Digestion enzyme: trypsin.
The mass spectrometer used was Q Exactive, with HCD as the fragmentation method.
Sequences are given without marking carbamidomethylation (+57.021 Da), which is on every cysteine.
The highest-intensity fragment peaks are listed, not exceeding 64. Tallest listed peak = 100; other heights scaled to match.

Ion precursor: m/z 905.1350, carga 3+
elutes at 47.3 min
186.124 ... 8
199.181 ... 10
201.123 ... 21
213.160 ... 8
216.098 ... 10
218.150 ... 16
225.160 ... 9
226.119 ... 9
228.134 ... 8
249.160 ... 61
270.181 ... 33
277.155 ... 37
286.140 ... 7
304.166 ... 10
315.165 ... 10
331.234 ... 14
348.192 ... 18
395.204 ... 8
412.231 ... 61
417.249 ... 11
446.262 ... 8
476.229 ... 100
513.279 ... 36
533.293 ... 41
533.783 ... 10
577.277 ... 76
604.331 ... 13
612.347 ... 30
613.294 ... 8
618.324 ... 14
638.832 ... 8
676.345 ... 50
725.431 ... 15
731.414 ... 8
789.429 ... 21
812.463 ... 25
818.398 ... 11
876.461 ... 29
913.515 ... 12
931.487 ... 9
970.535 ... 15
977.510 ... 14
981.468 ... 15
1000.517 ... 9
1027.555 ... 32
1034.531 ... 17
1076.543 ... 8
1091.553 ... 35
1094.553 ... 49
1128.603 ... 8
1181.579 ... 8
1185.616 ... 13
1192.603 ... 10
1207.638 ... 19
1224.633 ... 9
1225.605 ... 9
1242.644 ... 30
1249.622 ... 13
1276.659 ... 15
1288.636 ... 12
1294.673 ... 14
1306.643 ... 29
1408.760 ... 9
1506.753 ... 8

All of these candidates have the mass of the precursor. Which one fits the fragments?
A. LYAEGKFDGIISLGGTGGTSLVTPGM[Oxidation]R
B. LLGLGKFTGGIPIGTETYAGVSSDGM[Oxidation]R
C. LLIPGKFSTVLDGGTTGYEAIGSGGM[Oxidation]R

Result: A, LYAEGKFDGIISLGGTGGTSLVTPGM[Oxidation]R.

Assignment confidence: firm, 99%
Peak annotations:
ion	m/z
int GK	186.12
int IS	201.12
int LV	213.16
int GGT	216.10
int LGG	228.13
a2	249.16
b2	277.16
int DGI	286.14
int EGK	315.17
b3	348.19
y4-CH4SO	412.23
y4	476.23
y5-CH4SO	513.28
y5	577.28
y6-CH4SO	612.35
b12-H2O(2+)	638.83
y6	676.35
y7-CH4SO	725.43
y7	789.43
y8-CH4SO	812.46
y8	876.46
y9-CH4SO	913.52
y10-CH4SO	970.54
y9	977.51
b9	981.47
y11-CH4SO	1027.56
y10	1034.53
b10-H2O	1076.54
y11	1091.55
b10	1094.55
y12-CH4SO	1128.60
y13-CH4SO	1185.62
y12	1192.60
b11	1207.64
y14-CH4SO	1242.64
y13	1249.62
b12-H2O	1276.66
y14-H2O	1288.64
b12	1294.67
y14	1306.64
y16	1506.75